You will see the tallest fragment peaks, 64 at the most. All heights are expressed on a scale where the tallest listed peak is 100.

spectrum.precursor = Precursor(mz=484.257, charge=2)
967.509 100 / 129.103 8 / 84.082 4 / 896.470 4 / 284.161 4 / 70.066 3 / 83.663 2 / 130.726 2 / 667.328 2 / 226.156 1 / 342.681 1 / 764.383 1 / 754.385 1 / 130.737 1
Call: GRDQARPPA [fairly confident]
Monoisotopic mass: 966.4995 Da
Matched intensity: 84%
Backbone bonds with an ion: 2 of 8
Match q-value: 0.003
Taxon: Homo sapiens
Residues the ladder does not order: G1-R2, D3-R6, P7-A9
Ion assignments: 284.161 = y3; 754.385 = y7; 342.681 = b6 2+; 667.328 = b6-NH3; 764.383 = b7-NH3; 967.509 = parent; 70.066 = P immonium

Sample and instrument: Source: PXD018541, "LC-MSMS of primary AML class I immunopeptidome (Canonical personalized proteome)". The sample analysed here came from Homo sapiens. Experimental condition: material: xenograft tumor from NSG mouse; clinical group: acute myeloid leukemia; extract: MHC class I peptides. Which protease was used? None; the peptides were measured undigested. The peptides were measured on Q Exactive HF.